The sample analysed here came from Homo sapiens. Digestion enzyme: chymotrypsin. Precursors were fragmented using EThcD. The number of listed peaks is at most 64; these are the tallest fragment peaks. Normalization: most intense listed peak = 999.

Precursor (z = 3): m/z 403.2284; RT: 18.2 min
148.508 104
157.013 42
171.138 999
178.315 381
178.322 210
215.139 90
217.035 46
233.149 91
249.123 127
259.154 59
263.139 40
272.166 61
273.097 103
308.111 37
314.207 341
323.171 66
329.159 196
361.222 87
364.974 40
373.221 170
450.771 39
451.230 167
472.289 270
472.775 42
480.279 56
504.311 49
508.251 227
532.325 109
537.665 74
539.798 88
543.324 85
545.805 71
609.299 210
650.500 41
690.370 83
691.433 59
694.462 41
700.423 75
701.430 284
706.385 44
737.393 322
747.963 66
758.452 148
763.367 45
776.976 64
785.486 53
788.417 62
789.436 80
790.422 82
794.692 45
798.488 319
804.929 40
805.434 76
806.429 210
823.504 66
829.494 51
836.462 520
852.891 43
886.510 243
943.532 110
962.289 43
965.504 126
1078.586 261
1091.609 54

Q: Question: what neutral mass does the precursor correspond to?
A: 1206.663 Da = 3 × (m/z − 1.00728).

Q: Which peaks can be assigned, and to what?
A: 480.28 is y9 2+ | 373.22 is z3 | 472.29 is z4 | 701.43 is z6 | 758.45 is z7 | 886.51 is z8 | 943.53 is z9 | 545.81 is z10 2+ | 249.12 is b2 | 323.17 is c3 | 451.23 is c4 | 508.25 is c5 | 609.30 is c6 | 737.39 is c7 | 836.46 is c8 | 965.50 is c9 | 1078.59 is c10 | 539.80 is c10 2+ | 700.42 is y6-NH3 | 1091.61 is z10+H

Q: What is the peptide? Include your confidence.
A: TFGQGTKVEIK, very strong

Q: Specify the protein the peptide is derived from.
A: Immunoglobulin kappa joining 1 (IGKJ1, A0A0A0MT89), residues 2 to 12.

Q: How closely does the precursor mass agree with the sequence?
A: The calculated m/z comes out at 403.2276, for an error of +2.1 ppm.

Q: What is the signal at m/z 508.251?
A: m/z 508.251 is assigned as c5, that is, the first 5 residues (TFGQG), charge 1+.

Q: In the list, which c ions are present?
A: c3, c4, c5, c6, c7, c8, c9 and c10.